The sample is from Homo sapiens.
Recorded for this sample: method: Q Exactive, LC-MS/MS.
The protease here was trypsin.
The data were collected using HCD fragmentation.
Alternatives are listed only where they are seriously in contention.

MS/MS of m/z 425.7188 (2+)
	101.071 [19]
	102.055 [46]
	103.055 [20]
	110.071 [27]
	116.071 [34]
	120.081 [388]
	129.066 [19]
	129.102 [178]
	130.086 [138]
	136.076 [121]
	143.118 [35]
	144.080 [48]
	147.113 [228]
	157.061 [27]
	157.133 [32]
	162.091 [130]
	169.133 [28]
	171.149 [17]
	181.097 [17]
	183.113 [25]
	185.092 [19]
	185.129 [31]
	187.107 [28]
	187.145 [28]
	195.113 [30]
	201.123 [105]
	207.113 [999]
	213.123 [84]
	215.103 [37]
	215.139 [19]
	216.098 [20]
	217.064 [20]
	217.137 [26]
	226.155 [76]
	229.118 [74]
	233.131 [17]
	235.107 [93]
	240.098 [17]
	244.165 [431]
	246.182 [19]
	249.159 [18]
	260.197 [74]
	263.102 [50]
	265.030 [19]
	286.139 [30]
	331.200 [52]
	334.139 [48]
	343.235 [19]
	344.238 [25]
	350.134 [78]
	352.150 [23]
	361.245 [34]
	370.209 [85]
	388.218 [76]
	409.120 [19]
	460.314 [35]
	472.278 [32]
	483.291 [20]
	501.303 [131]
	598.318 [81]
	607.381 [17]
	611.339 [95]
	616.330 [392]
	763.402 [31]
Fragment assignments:
y1 +K 147.113
y2 +P 244.165
y3 +S 331.200
y4 +G 388.218
y5 +L 501.303
y6 +D 616.330
y7 +F 763.402
b2 +SF 235.107
b3 +D 350.134
y1-18 129.102
y1-17 130.086
y2-18 226.155
y4-18 370.209
y5-18 483.291
y6-18 598.318
a2 207.113
int SP 185.092
int DL-28 201.123
int DL 229.118
int FD 263.102
int DLG 286.139
Imm-F 120.081
Sequences that fit:
  SFDLGSPK: very strong
Mods: none
Molecular formula: C38H59N9O13
Precursor error: -0.2 ppm
Taxon: Homo sapiens
Order not shown by the fragments: none